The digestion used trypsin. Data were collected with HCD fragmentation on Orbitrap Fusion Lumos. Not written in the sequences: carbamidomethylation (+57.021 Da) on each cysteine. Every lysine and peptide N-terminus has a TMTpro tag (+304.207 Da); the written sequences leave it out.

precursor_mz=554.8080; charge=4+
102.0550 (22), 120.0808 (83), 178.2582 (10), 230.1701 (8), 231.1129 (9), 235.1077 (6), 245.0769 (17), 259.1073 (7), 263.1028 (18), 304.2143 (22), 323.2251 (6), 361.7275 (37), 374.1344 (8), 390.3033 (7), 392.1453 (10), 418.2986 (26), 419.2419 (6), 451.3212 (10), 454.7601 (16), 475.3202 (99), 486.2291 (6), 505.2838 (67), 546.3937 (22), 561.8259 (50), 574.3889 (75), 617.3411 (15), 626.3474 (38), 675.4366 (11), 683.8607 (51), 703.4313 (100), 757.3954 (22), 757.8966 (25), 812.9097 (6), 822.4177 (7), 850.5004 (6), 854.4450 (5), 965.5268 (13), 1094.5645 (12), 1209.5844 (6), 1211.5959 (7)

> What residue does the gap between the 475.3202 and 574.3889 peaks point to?
The distance between the peaks is 99.0687, which fits the residue mass of valine (V), 99.0684.

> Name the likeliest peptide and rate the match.
* LGVEFDEITADDRK 99%

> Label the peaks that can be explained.
b4	703.4313
b2	475.3202
F immonium	120.0808
b3	574.3889
y6^2+	505.2838
y9^2+	683.8607
y7^2+	561.8259
y8^2+	626.3474
y3^2+	361.7275
b1	418.2986
y10^2+ M+1	757.8966
E immonium	102.0550
y2^2+	304.2143
a3	546.3937
y10^2+	757.3954
FD internal	263.1028
DE internal	245.0769
y5^2+	454.7601
y8-18^2+	617.3411
b6	965.5268
b7	1094.5645
a4	675.4366
y1	451.3212
EFD internal	392.1453
EFD-18 internal	374.1344
a1	390.3033
FD-28 internal	235.1077
y11-18^2+	812.9097
y4^2+	419.2419
b5	850.5004

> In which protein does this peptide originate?
Fatty acid-binding protein, adipocyte (Fabp4, P04117), residues 67 to 80.

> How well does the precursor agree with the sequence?
From the calculated m/z, 554.8068, an error of +2.1 ppm follows.